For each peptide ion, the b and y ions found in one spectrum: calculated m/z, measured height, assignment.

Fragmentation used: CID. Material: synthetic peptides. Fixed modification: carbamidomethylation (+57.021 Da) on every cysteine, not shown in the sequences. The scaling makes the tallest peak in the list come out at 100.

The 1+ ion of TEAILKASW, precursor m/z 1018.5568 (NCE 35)
727.435;100 [b7], 814.467;69 [b8],
528.303;22 [b5], 604.345;17 [y5],
491.261;17 [y4], 415.219;15 [b4],
788.466;14 [y7], 656.398;9 [b6],
302.135;6 [b3], 717.429;5 [y6],
363.166;1 [y3], 917.509;1 [y8],
292.129;1 [y2]

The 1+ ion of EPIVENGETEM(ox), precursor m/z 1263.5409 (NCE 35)
1098.495;100 [b10], 924.362;74 [y8],
696.250;61 [y6], 825.293;48 [y7],
868.405;47 [b8], 969.452;31 [b9],
682.341;17 [b6], 582.208;16 [y5],
739.362;13 [b7], 396.144;11 [y3],
1037.446;10 [y9], 439.255;9 [b4],
568.298;5 [b5], 1134.498;5 [y10],
525.186;3 [y4]

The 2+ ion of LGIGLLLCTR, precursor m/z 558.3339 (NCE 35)
549.281;100 [y4], 662.365;71 [y5],
832.471;45 [y7], 436.197;44 [y3],
454.302;30 [b5], 473.281;24 [y8(2+)],
680.471;18 [b7], 775.449;15 [y6],
567.386;13 [b6], 341.218;12 [b4],
501.792;6 [y9(2+)], 276.167;6 [y2],
284.197;6 [b3], 840.501;5 [b8],
1002.576;4 [y9], 941.549;3 [b9],
945.555;2 [y8], 175.119;2 [y1],
388.228;1 [y6(2+)], 171.113;1 [b2],
416.739;1 [y7(2+)], 331.686;1 [y5(2+)]

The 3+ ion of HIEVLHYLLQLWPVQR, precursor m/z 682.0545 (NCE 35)
623.851;100 [b10(2+)], 592.345;57 [b5],
499.299;53 [y4], 773.432;33 [b12(2+)],
503.279;29 [b8(2+)], 559.821;26 [b9(2+)],
798.462;19 [y6], 897.507;16 [y14(2+)],
446.737;15 [b7(2+)], 926.521;15 [y7],
1039.605;10 [y8], 365.206;10 [b6(2+)],
729.404;7 [b6], 1118.636;7 [b9],
658.380;5 [y10(2+)], 520.306;5 [y8(2+)],
892.468;5 [b7], 1005.552;4 [b8],
783.451;4 [y12(2+)], 251.150;3 [b2],
343.193;3 [y5(2+)], 871.493;3 [b14(2+)],
1152.689;3 [y9], 479.261;3 [b4],
954.049;3 [y15(2+)], 832.985;3 [y13(2+)],
726.909;2 [y11(2+)], 303.178;2 [y2],
821.959;2 [b13(2+)], 1246.694;2 [b10],
1359.778;2 [b11], 399.735;2 [y6(2+)],
463.764;2 [y7(2+)], 402.246;2 [y3],
1315.752;1 [y10], 380.193;1 [b3],
685.378;1 [y5], 240.134;1 [b4(2+)],
250.153;1 [y4(2+)], 1545.858;1 [b12]

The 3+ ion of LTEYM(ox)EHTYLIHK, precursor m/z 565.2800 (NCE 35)
740.350;100 [y11(2+)], 790.874;39 [y12(2+)],
675.829;12 [y10(2+)], 215.139;6 [b2],
774.364;5 [b12(2+)], 774.451;5 [y6],
594.298;3 [y9(2+)], 783.323;3 [b6],
511.218;1 [b8(2+)], 510.340;1 [y4],
520.780;1 [y8(2+)], 673.403;1 [y5],
460.695;1 [b7(2+)], 284.172;1 [y2],
344.182;1 [b3], 456.259;1 [y7(2+)],
397.256;1 [y3], 507.245;1 [b4],
654.280;1 [b5], 649.292;1 [b10(2+)],
911.510;1 [y7], 1297.577;1 [b10],
1410.661;1 [b11], 199.132;1 [y3(2+)],
592.750;1 [b9(2+)], 920.382;1 [b7],
1040.552;1 [y8], 387.729;1 [y6(2+)],
337.205;1 [y5(2+)], 705.834;1 [b11(2+)],
1184.493;1 [b9], 1187.588;1 [y9],
1021.430;1 [b8], 1350.651;1 [y10]

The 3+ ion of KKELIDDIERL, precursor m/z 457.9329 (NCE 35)
417.246;100 [y3], 645.357;62 [y5],
760.384;54 [y6], 530.330;53 [y4],
421.735;32 [b7(2+)], 612.408;23 [b5],
364.221;23 [b6(2+)], 306.708;14 [b5(2+)],
622.348;13 [y10(2+)], 380.695;11 [y6(2+)],
265.668;10 [y4(2+)], 288.203;10 [y2],
478.277;10 [b8(2+)], 620.848;10 [b10(2+)],
842.462;7 [b7], 499.324;7 [b4],
437.237;7 [y7(2+)], 727.435;6 [b6],
323.182;6 [y5(2+)], 542.798;3 [b9(2+)],
493.779;2 [y8(2+)], 386.240;2 [b3],
257.197;1 [b2], 873.468;1 [y7],
558.301;1 [y9(2+)], 250.166;1 [b4(2+)],
132.102;1 [y1], 209.126;1 [y3(2+)],
129.102;1 [b2(2+)], 955.546;1 [b8],
1115.594;1 [y9], 986.552;1 [y8],
1084.589;1 [b9]

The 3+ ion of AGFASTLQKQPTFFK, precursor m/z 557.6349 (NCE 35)
698.385;100 [y12(2+)], 662.867;69 [y11(2+)],
771.919;61 [y13(2+)], 639.350;43 [y5],
800.430;36 [y14(2+)], 516.777;29 [b10(2+)],
762.896;11 [b14(2+)], 689.362;11 [b13(2+)],
276.134;10 [b3], 347.171;9 [b4],
619.351;8 [y10(2+)], 448.255;7 [y7(2+)],
320.179;6 [y5(2+)], 452.748;5 [b9(2+)],
776.394;4 [b8], 904.489;3 [b9],
568.827;3 [y9(2+)], 512.285;3 [y8(2+)],
767.409;3 [y6], 434.203;2 [b5],
542.297;2 [y4], 648.335;2 [b7],
1032.547;1 [b10], 535.251;1 [b6],
384.208;1 [y6(2+)], 294.181;1 [y2],
441.250;1 [y3], 615.828;1 [b12(2+)],
895.504;1 [y7], 1023.562;1 [y8],
271.652;1 [y4(2+)]

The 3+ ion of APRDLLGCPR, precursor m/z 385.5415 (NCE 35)
489.224;100 [y4], 333.700;70 [b6(2+)],
272.172;20 [y2], 553.309;18 [b5],
245.116;16 [y4(2+)], 362.211;11 [b7(2+)],
432.202;11 [y3], 301.658;11 [y5(2+)],
666.393;9 [b6], 442.226;6 [b8(2+)],
542.290;6 [y9(2+)], 277.158;5 [b5(2+)],
325.198;5 [b3], 602.308;4 [y5],
440.225;3 [b4], 493.764;3 [y8(2+)],
216.605;2 [y3(2+)], 220.616;2 [b4(2+)],
358.200;1 [y6(2+)], 723.415;1 [b7],
175.119;1 [y1], 715.392;1 [y6],
136.589;1 [y2(2+)], 169.097;1 [b2],
883.445;1 [b8], 415.713;1 [y7(2+)],
830.419;1 [y7], 163.103;1 [b3(2+)]

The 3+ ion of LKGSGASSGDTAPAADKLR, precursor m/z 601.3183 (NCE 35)
780.884;100 [y17(2+)], 770.452;40 [y7],
385.730;32 [y7(2+)], 471.772;10 [y9(2+)],
1032.496;10 [b12], 708.857;7 [y15(2+)],
752.374;7 [y16(2+)], 416.298;7 [y3],
673.399;5 [y6], 529.285;5 [y10(2+)],
860.411;5 [b10], 242.186;5 [b2],
557.796;4 [y11(2+)], 421.248;4 [y8(2+)],
644.828;4 [y13(2+)], 481.233;4 [b11(2+)],
516.751;3 [b12(2+)], 514.298;3 [b6],
531.325;3 [y4], 841.489;3 [y8],
565.278;3 [b13(2+)], 942.537;3 [y9],
961.458;2 [b11], 680.347;2 [y14(2+)],
814.418;2 [b18(2+)], 745.384;2 [b9],
844.932;2 [y18(2+)], 337.203;1 [y6(2+)],
443.261;1 [b5], 288.203;1 [y2],
693.828;1 [b16(2+)], 301.685;1 [y5(2+)],
688.362;1 [b8], 636.315;1 [b15(2+)],
208.653;1 [y3(2+)], 299.208;1 [b3],
301.169;1 [b7(2+)], 175.119;1 [y1],
1114.585;1 [y11], 1386.650;1 [b16],
266.166;1 [y4(2+)], 1057.564;1 [y10],
373.196;1 [b9(2+)], 1201.617;1 [y12],
344.685;1 [b8(2+)], 1288.649;1 [y13],
601.312;1 [y12(2+)], 601.330;1 [b7],
222.134;1 [b5(2+)], 1200.585;1 [b14],
1129.548;1 [b13], 602.362;1 [y5]

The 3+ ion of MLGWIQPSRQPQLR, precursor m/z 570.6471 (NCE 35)
733.405;100 [y12(2+)], 611.854;18 [y10(2+)],
789.947;13 [y13(2+)], 555.312;8 [y9(2+)],
491.283;7 [y8(2+)], 245.132;6 [b2],
488.233;4 [b4], 704.894;4 [y11(2+)],
302.153;2 [b3], 601.317;2 [b5],
729.375;1 [b6], 513.314;1 [y4],
535.284;1 [b9(2+)], 599.313;1 [b10(2+)],
641.373;1 [y5], 399.241;1 [y6(2+)],
768.411;1 [b13(2+)], 175.119;1 [y1],
257.161;1 [y4(2+)], 913.460;1 [b8],
288.203;1 [y2], 416.262;1 [y3],
826.428;1 [b7], 797.474;1 [y6],
884.506;1 [y7], 321.190;1 [y5(2+)],
1069.561;1 [b9], 981.559;1 [y8],
1197.620;1 [b10], 647.840;1 [b11(2+)],
1222.702;1 [y10]

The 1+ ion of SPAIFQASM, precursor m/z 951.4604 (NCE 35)
715.377;100 [b7], 802.409;48 [b8],
644.340;40 [b6], 583.254;24 [y5],
516.282;23 [b5], 767.376;17 [y7],
369.213;11 [b4], 696.339;9 [y6],
436.186;6 [y4], 864.428;2 [y8],
308.127;1 [y3]

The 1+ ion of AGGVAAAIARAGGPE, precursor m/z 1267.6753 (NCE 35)
838.489;100 [b10], 1139.617;80 [y13],
1120.622;70 [b14], 1023.569;63 [b13],
983.527;32 [y11], 966.548;31 [b12],
841.453;27 [y9], 498.267;25 [b7],
912.490;22 [y10], 611.351;22 [b8],
909.526;19 [b11], 1082.595;13 [y12],
657.331;13 [y7], 682.388;12 [b9],
586.294;11 [y6], 427.230;11 [b6],
1196.638;11 [y14], 770.416;10 [y8],
430.193;2 [y5], 356.193;2 [b5]